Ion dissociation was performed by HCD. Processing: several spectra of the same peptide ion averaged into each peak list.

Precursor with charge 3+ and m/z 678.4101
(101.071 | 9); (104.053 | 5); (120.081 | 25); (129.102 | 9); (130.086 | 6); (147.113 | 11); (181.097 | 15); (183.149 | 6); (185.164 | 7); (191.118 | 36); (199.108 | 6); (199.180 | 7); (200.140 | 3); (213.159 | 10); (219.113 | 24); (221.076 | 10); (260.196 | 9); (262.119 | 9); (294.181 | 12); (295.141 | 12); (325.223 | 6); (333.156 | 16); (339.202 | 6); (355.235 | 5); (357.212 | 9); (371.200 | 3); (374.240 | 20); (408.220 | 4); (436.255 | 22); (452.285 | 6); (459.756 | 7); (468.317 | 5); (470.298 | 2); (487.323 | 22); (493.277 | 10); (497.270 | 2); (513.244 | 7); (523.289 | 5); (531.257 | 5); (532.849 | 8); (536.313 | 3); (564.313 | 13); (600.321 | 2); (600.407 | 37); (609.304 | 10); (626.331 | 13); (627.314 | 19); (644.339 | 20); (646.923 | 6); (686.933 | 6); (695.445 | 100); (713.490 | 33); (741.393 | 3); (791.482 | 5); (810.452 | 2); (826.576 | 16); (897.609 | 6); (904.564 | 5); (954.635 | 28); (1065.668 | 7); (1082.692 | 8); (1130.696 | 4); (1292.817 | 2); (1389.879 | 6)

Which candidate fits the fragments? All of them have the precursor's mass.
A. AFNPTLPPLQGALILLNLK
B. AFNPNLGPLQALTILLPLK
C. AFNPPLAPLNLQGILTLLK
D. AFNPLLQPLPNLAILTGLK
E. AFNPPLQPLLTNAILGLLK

Selected: A, AFNPTLPPLQGALILLNLK. The matched b and y ions number 19 for A, 4 for B, 4 for C, 4 for D and 4 for E.

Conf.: 99%
Fragment ions:
695.445,y13++
600.407,y5
191.118,a2
713.490,y6
954.635,y9
120.081,Imm-F
219.113,b2
436.255,PPLQ internal
487.323,y4
374.240,y3
644.339,b6
627.314,b6-NH3
333.156,b3
826.576,y7
181.097,PT-H2O internal
626.331,b6-H2O
564.313,PPLQGA internal
147.113,y1
493.277,PPLQG internal
262.119,FN internal
260.196,y2
357.212,y3-NH3
129.102,y1-H2O
101.071,Imm-Q
1082.692,y10
1065.668,y10-NH3
513.244,b5-H2O
646.923,y12++
130.086,y1-NH3
686.933,y13-NH3++
339.202,PLQ internal
1389.879,y13
199.108,PT internal
897.609,y8
355.235,GALI internal
531.257,b5
741.393,b7
1292.817,y12
470.298,y4-NH3